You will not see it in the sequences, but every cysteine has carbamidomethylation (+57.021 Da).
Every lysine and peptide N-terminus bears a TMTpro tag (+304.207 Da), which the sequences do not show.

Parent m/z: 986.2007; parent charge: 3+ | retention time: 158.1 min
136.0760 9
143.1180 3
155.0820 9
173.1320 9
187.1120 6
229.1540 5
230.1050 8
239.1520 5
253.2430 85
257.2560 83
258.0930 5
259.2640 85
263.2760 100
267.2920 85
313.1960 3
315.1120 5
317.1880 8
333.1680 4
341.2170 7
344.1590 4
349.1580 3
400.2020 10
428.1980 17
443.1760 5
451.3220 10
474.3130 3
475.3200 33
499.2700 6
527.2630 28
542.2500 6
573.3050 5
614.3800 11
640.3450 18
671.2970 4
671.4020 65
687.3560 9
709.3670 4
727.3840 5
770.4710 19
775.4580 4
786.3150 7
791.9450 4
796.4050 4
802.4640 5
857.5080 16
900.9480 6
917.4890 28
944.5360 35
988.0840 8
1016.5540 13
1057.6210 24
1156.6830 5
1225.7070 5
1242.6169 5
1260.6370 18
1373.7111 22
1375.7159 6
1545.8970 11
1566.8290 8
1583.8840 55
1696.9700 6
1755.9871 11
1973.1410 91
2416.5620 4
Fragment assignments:
m/z 451.32: y(1) +K
m/z 614.38: y(2) +Y
m/z 671.40: y(3) +G
m/z 770.47: y(4) +V
m/z 857.51: y(5) +S
m/z 944.54: y(6) +S
m/z 1057.62: y(7) +L
m/z 1156.68: y(8) +V
m/z 1583.88: y(12)
m/z 1696.97: y(13) +I
m/z 475.32: b(2) +AV
m/z 802.46: b(5) +PTE
m/z 917.49: b(6) +D
m/z 1016.55: b(7) +V
m/z 1260.64: b(9) +ED
m/z 1373.71: b(10) +I
m/z 1566.83: y(12)-NH3
m/z 1242.62: b(9)-H2O
m/z 315.11: int(PCG)
m/z 428.20: int(IPCG)
m/z 443.18: int(PTED)
m/z 527.26: int(PCGLV)
m/z 640.35: int(PCGLVL)
m/z 136.08: immonium Y
Suggested sequence: AVPTEDVEDIPCGLVLSSVGYK (99%)
Modifications: only the fixed ones | Formula: C119[13C]14H216N26[15N]4O42S | Calculated monoisotopic mass: 2955.5760 Da | Bonds covered: 14 of 21 | Precursor neutral mass: 2955.580 Da | Order not fixed by the main ion series: A1-V2, P3-E5, E8-D9, P11-L14

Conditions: Derived from Cricetulus griseus. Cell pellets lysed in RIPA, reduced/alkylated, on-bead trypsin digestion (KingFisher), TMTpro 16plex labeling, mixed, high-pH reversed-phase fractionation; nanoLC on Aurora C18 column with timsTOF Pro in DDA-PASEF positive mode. Experimental condition: run type: fraction series; strain: CHO-K1 GS; material: cells; extract: tryptic peptides, high pH reversed-phase fraction; fraction: fraction 3. Proteins were proteolysed with trypsin. Which instrument? timsTOF Pro.